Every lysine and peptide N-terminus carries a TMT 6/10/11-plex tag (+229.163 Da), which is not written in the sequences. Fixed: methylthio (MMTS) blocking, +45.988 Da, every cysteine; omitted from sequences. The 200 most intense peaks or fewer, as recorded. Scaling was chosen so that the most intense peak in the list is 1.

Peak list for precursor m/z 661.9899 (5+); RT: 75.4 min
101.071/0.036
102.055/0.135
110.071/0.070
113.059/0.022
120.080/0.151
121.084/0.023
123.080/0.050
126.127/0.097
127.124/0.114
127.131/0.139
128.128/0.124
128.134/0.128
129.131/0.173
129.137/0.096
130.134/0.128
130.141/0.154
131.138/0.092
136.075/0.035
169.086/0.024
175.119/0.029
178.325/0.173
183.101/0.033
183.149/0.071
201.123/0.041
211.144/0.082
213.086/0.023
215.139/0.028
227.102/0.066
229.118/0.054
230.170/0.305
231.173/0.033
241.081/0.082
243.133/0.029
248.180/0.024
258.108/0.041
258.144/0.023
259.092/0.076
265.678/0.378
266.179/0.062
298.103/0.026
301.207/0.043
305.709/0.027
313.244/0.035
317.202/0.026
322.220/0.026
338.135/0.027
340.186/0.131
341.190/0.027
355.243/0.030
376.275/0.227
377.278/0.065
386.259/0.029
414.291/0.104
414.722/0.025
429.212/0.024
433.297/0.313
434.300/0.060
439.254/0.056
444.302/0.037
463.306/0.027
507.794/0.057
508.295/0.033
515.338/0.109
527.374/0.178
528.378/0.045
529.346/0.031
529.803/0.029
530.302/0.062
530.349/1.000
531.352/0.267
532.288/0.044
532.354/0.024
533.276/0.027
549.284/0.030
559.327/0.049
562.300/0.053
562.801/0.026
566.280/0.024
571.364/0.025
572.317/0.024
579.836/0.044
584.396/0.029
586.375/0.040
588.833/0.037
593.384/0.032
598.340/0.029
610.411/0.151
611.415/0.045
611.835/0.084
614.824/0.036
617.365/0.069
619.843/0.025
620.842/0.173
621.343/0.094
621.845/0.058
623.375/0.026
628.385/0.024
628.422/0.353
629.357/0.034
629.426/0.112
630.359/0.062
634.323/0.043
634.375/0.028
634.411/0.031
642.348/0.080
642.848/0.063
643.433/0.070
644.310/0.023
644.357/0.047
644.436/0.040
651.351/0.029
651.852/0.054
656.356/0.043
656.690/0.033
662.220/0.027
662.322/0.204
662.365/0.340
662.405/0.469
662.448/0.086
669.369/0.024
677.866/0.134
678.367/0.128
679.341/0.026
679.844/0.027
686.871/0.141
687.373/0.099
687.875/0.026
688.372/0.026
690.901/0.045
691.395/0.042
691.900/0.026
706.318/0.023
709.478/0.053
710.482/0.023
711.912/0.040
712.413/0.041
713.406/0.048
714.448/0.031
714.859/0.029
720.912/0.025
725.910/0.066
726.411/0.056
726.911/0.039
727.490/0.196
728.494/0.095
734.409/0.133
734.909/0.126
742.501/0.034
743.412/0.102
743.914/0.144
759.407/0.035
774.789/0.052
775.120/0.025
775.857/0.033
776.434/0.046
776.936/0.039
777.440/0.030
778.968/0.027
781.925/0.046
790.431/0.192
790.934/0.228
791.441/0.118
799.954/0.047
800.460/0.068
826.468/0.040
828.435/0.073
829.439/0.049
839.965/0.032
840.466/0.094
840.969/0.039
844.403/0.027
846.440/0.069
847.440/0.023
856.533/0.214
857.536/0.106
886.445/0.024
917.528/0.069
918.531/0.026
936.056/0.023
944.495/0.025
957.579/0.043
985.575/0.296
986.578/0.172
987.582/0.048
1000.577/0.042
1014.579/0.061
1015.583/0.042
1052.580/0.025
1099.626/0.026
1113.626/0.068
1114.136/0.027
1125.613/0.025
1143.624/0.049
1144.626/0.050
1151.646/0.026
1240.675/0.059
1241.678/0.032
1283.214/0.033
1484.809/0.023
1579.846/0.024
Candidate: ALLTVQ[Deamidated]EPPSFVKEPEPLEVLPGK
Est. probability: 99%
Modified residues: deamidation on Q6
Elemental formula: C146[13C]12H256N29[15N]3O43
Precursor error: -0.3 ppm
Bond coverage: 12 of 23
Order not shown by the fragments: P8-E19
Marked peaks:
530.35: y3
265.68: y3^2
628.42: b4
433.30: y2
230.17: cleaved tag
985.58: b7
531.35: y3 isotope
376.28: y1
856.53: b6
727.49: b5
527.37: b3
129.13: reporter
986.58: b7 isotope
130.14: reporter
120.08: imm(F)
610.41: b4-H2O
127.13: reporter
102.06: imm(E)
340.19: internal EPL
130.13: reporter
128.13: reporter
128.13: reporter
127.12: reporter
629.43: b4 isotope
857.54: b6 isotope
414.29: b2
126.13: reporter
129.14: reporter
728.49: b5 isotope
131.14: reporter
241.08: internal Q[Deamidated]E-H2O
211.14: internal PL
259.09: internal Q[Deamidated]E
183.15: internal PL-CO
643.43: y4
917.53: internal PSFVKE
227.10: internal EP
377.28: y1 isotope
266.18: y3^2 isotope
434.30: y2 isotope
439.25: internal PLEV
229.12: internal VQ[Deamidated]
709.48: b5-H2O
713.41: internal KEPE
987.58: b7 2nd isotope
528.38: b3 isotope
611.42: b4-H2O isotope
957.58: a7
301.21: b1
201.12: internal TV
644.44: y4 isotope
586.38: internal VKE
742.50: y5
231.17: cleaved tag isotope
243.13: internal LE
215.14: internal LT
341.19: internal EPL isotope
322.22: y4^2
918.53: internal PSFVKE isotope
532.35: y3 2nd isotope
429.21: internal PPSF
566.28: internal PEPLE
710.48: b5-H2O isotope
121.08: imm(F) isotope

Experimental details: The specimen is from Mus musculus. Sample details: strain: C57BL/6J; material: quadriceps muscle; extract: TiO2 phosphopeptide enrichment (acetyl-lysine flow-through); sex: female; mixed groups: young, aged, aged + Corylin, pooled reference. Digest: trypsin. The spectra were recorded on Orbitrap Fusion Lumos.